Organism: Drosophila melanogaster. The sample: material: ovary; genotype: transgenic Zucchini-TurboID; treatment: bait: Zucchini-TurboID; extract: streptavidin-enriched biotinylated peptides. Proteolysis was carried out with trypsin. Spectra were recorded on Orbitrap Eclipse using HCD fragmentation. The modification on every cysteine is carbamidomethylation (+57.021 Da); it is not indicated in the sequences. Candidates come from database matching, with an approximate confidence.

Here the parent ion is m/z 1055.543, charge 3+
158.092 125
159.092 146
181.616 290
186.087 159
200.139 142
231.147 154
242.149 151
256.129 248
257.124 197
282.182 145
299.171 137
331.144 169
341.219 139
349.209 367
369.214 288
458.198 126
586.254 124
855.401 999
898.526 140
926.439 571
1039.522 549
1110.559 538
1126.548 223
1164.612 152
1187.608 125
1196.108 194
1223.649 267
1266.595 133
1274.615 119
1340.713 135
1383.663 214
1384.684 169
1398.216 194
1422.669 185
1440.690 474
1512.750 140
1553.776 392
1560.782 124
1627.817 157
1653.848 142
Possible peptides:
#1 SNQQQLANNLAKMAVLGCIALAGYSMELR: fairly high, 90%
Molecular formula: C134H226N40O42S3 | Explained intensity: 61% | Bonds covered: 11 of 28 | Observed mass: 3163.607 Da | Order not fixed by the main ion series: S1-Q4, L6-A14, G23-R29
Peak assignments:
158.092 125 y(1)-NH3
159.092 146 none
181.616 290 none
186.087 159 int. AN
200.139 142 int. AK
231.147 154 none
242.149 151 int. QL
256.129 248 none
257.124 197 int. QQ
282.182 145 none
299.171 137 int. LAN
331.144 169 int. LGC
341.219 139 int. AVLG
349.209 367 none
369.214 288 none
458.198 126 b(4)
586.254 124 b(5)
855.401 999 y(7)
898.526 140 none
926.439 571 y(8)
1039.522 549 y(9)
1110.559 538 y(10)
1126.548 223 none
1164.612 152 none
1187.608 125 none
1196.108 194 none
1223.649 267 y(11)
1266.595 133 none
1274.615 119 none
1340.713 135 none
1383.663 214 y(12)
1384.684 169 none
1398.216 194 none
1422.669 185 y(13)-H2O
1440.690 474 y(13)
1512.750 140 b(14)
1553.776 392 y(14)
1560.782 124 none
1627.817 157 none
1653.848 142 none